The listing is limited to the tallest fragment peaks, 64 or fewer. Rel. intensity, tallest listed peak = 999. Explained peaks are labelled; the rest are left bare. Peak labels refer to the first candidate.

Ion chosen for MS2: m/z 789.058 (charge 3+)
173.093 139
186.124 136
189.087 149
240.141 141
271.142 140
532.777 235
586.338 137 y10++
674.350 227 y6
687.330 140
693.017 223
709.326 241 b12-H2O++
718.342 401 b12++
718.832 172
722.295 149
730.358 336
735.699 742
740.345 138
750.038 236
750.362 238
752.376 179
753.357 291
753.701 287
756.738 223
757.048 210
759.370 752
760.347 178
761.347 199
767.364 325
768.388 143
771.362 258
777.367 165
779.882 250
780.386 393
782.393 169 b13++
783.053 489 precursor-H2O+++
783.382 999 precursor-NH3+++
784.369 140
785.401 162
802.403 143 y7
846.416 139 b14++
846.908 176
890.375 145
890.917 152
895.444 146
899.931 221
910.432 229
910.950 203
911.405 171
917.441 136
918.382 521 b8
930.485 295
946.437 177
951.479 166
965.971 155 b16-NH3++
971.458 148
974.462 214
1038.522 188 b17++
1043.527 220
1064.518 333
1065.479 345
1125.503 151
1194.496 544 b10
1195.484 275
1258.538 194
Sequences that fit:
* RGETESEEFEKLKQKQQEAA, 0.90
Formula: C99H161N29O38 | Cleavages seen: 6 of 19 | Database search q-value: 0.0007 | Taxon: Homo sapiens | Stretches of unproven order: R1-E8, F9-E10, K11-L12, K15-Q17, E18-A20

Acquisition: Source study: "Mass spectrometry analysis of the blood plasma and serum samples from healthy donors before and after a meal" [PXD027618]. The analysed material came from Homo sapiens. Conditions of this sample: material: blood serum; clinical group: healthy; extract: endogenous peptides (below 10 kDa ultrafiltrate, C18 desalted). Measurement was carried out with no protease digestion. Spectra were acquired on Q Exactive HF.